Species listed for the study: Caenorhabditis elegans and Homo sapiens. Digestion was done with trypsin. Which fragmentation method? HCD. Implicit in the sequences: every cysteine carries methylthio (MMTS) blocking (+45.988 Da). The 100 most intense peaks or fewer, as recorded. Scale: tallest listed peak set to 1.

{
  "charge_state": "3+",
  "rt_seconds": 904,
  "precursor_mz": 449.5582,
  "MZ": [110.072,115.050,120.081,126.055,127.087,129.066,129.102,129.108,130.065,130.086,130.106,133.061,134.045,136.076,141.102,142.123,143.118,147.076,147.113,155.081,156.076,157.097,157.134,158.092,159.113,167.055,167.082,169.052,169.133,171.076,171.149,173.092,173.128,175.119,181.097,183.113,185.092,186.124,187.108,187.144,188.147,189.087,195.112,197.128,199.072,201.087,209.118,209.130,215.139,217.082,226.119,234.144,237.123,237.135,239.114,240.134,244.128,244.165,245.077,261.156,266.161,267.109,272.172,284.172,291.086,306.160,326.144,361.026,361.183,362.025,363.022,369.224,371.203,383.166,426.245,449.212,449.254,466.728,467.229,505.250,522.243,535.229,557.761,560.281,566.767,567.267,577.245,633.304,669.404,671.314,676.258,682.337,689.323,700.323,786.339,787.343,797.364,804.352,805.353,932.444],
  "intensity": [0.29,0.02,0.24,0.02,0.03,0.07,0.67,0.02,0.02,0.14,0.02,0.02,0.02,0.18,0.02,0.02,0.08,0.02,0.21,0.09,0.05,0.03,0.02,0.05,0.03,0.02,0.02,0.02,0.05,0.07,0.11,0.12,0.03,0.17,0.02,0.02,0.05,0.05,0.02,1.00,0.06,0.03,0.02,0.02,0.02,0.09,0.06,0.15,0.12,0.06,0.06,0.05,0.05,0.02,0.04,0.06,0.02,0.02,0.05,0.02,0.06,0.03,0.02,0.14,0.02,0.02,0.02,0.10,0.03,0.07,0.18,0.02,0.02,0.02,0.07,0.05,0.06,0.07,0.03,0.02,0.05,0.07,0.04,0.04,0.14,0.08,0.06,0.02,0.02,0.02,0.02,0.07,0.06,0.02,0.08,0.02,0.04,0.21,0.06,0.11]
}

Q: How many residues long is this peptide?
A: The peptide has 11 residues.

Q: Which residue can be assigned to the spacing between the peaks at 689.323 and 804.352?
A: The residue mass of aspartate (D) is 115.027, which matches the gap of 115.029.

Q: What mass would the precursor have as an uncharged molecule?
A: In daltons, 1345.653, from (m/z − 1.00728) × 3.

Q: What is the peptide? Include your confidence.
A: TLAEKDEFEHK, probability 99%

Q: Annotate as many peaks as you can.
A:
H immonium: 110.072
F immonium: 120.081
y1-H2O: 129.102
y1-NH3: 130.086
y1: 147.113
internal AE-CO: 173.092
a2: 187.144
a2+i: 188.147
b2-H2O: 197.128
internal AE: 201.087
b2: 215.139
internal DE-CO: 217.082
internal EH-CO: 239.114
internal KD: 244.128
internal DE: 245.077
y2-H2O: 266.161
internal EH: 267.109
y2: 284.172
y7²⁺: 466.728
y7²⁺+i: 467.229
y8-H2O²⁺: 522.243
y9-H2O²⁺: 557.761
y4: 560.281
y9²⁺: 566.767
y9²⁺+i: 567.267
y5-H2O: 671.314
y5: 689.323
y6-H2O: 786.339
y6-H2O+i: 787.343
y6: 804.352
y6+i: 805.353
y7: 932.444

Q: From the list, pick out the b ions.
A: b2.

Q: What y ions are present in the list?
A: y1, y2, y4, y5, y6, y7 and y9.

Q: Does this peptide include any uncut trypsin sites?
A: 1, namely after K5.

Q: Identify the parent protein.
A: Heat shock 70 kDa protein 1A (HSPA1A, P0DMV8, Homo sapiens), residues 585 to 595.